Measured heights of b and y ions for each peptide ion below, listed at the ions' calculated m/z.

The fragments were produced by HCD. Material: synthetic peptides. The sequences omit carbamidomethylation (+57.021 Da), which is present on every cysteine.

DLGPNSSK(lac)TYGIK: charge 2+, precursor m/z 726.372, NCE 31
(147.113, 91) (y1)
(229.118, 65) (b2)
(260.197, 11) (y2)
(286.140, 26) (b3)
(317.218, 45) (y3)
(480.282, 50) (y4)
(497.235, 3) (b5)
(535.280, 8) (y9++)
(568.267, 1) (b10++)
(581.329, 54) (y5)
(583.806, 100) (y10++)
(612.317, 62) (y11++)
(668.859, 3) (y12++)
(671.299, 2) (b7)
(781.445, 30) (y6)
(868.477, 81) (y7)
(871.416, 2) (b8)
(955.509, 89) (y8)
(972.463, 2) (b9)
(1069.552, 69) (y9)
(1166.605, 48) (y10)
(1223.627, 39) (y11)

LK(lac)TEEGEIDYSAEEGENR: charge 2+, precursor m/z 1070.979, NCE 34
(175.119, 37) (y1)
(289.162, 41) (y2)
(314.207, 59) (b2)
(475.226, 39) (y4)
(733.311, 27) (y6)
(891.380, 53) (y8)
(1054.444, 100) (y9)
(1468.619, 39) (y13)
(1827.751, 34) (y16)

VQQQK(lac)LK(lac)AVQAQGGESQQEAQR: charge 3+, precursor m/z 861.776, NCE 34
(175.119, 37) (y1)
(228.134, 33) (b2)
(303.178, 12) (y2)
(356.193, 17) (b3)
(374.215, 25) (y3)
(484.251, 12) (b4)
(499.287, 30) (b7++)
(503.257, 15) (y4)
(684.367, 19) (b5)
(758.361, 10) (y14++)
(759.374, 11) (y6)
(797.452, 30) (b6)
(846.406, 45) (y7)
(997.568, 16) (b7)
(1032.470, 29) (y9)
(1068.605, 21) (b8)
(1089.492, 100) (y10)
(1217.551, 26) (y11)
(1288.588, 49) (y12)
(1416.646, 19) (y13)

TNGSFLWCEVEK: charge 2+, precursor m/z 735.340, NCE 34
(147.113, 100) (y1)
(216.098, 40) (b2)
(273.119, 16) (b3)
(276.155, 18) (y2)
(375.224, 24) (y3)
(504.266, 19) (y4)
(664.297, 59) (y5)
(850.376, 84) (y6)
(963.460, 43) (y7)
(1110.529, 27) (y8)
(1197.561, 15) (y9)
(1254.582, 30) (y10)

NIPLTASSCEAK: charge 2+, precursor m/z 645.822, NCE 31
(147.113, 8) (y1)
(218.150, 8) (y2)
(228.134, 29) (b2)
(325.187, 7) (b3)
(341.147, 1) (y6++)
(347.193, 4) (y3)
(427.190, 1) (y8++)
(483.732, 1) (y9++)
(507.223, 6) (y4)
(532.258, 51) (y10++)
(588.800, 1) (y11++)
(594.255, 9) (y5)
(681.287, 26) (y6)
(752.324, 30) (y7)
(853.372, 95) (y8)
(966.456, 25) (y9)
(1063.509, 100) (y10)
(1073.493, 1) (b10)
(1144.530, 1) (b11)

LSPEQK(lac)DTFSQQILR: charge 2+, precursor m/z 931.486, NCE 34
(175.119, 68) (y1)
(201.123, 11) (b2)
(288.203, 22) (y2)
(298.176, 5) (b3)
(401.287, 10) (y3)
(529.346, 15) (y4)
(555.277, 14) (b5)
(657.404, 10) (y5)
(744.436, 51) (y6)
(831.428, 31) (y13++)
(891.505, 33) (y7)
(992.552, 62) (y8)
(1107.579, 100) (y9)
(1307.695, 64) (y10)
(1435.754, 27) (y11)
(1564.797, 12) (y12)
(1661.849, 10) (y13)

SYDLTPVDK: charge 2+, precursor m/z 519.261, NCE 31
(147.113, 9) (y1)
(251.103, 43) (b2)
(262.140, 24) (y2)
(361.208, 5) (y3)
(366.130, 36) (b3)
(394.213, 1) (y7++)
(458.261, 92) (y4)
(475.745, 1) (y8++)
(479.214, 1) (b4)
(559.309, 33) (y5)
(672.393, 26) (y6)
(776.383, 1) (b7)
(787.420, 100) (y7)
(950.483, 2) (y8)

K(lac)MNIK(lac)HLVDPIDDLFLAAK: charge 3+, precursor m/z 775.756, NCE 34
(147.113, 37) (y1)
(218.150, 24) (y2)
(289.187, 31) (y3)
(332.164, 35) (b2)
(402.271, 23) (y4)
(446.207, 35) (b3)
(448.737, 52) (b6++)
(505.279, 12) (b7++)
(549.340, 26) (y5)
(551.811, 22) (y10++)
(559.291, 22) (b4)
(609.324, 9) (y11++)
(612.326, 15) (b9++)
(660.853, 6) (b10++)
(662.424, 12) (y6)
(759.407, 16) (b5)
(777.451, 26) (y7)
(832.422, 9) (b13++)
(892.477, 100) (y8)
(896.466, 27) (b6)
(997.552, 9) (y17++)
(1005.562, 24) (y9)
(1009.550, 19) (b7)
(1102.614, 80) (y10)
(1108.618, 21) (b8)
(1217.641, 40) (y11)
(1223.645, 53) (b9)
(1316.710, 21) (y12)
(1429.794, 13) (y13)
(1566.853, 6) (y14)

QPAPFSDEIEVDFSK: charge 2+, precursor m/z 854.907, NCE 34
(147.113, 46) (y1)
(226.119, 34) (b2)
(234.145, 78) (y2)
(297.156, 36) (b3)
(381.213, 89) (y3)
(496.240, 70) (y4)
(595.309, 49) (y5)
(706.833, 26) (y12++)
(724.351, 47) (y6)
(837.435, 34) (y7)
(872.378, 7) (b8)
(966.478, 35) (y8)
(1081.505, 38) (y9)
(1168.537, 100) (y10)
(1315.605, 47) (y11)
(1412.658, 42) (y12)
(1483.695, 26) (y13)